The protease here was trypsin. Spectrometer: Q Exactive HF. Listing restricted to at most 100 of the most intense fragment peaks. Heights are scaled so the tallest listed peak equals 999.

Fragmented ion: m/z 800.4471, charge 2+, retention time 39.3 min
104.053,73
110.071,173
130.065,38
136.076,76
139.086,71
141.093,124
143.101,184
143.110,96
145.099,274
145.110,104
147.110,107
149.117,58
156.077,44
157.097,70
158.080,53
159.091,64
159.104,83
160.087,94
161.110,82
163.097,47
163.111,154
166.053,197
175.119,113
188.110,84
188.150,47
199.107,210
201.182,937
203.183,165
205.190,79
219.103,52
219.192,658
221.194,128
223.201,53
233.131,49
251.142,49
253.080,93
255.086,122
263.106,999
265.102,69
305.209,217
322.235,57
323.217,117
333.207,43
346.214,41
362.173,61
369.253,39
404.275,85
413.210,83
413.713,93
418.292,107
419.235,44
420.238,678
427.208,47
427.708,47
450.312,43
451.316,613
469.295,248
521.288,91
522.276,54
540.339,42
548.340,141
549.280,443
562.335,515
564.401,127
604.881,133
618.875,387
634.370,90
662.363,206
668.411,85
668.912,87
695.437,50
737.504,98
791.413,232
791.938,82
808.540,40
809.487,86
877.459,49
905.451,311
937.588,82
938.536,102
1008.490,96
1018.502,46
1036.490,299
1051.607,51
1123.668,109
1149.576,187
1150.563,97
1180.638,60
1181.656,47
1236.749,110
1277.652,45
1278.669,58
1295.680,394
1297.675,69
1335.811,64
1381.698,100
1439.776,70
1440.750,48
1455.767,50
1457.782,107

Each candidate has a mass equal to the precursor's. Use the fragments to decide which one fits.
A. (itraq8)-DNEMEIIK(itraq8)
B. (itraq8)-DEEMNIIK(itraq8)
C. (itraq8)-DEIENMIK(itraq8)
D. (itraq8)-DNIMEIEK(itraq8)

Choice C, (itraq8)-DEIENMIK(itraq8). b and y ions matched in the spectrum: 7 for A, 8 for B, 14 for C and 4 for D.

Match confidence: 0.99
Fragment assignments:
- b1, 420.238
- y1, 451.316
- b2, 549.280
- b5, 905.451
- b6, 1036.490
- b4, 791.413
- b3, 662.363
- b7, 1149.576
- y2, 564.401
- y5, 938.536
- a6, 1008.490
- a2, 521.288
- a3, 634.370
- y4, 809.487
- parent-17^2, 791.938
- imm(M), 104.053
- y7, 1180.638
- y6, 1051.607
- y3, 695.437
- a5, 877.459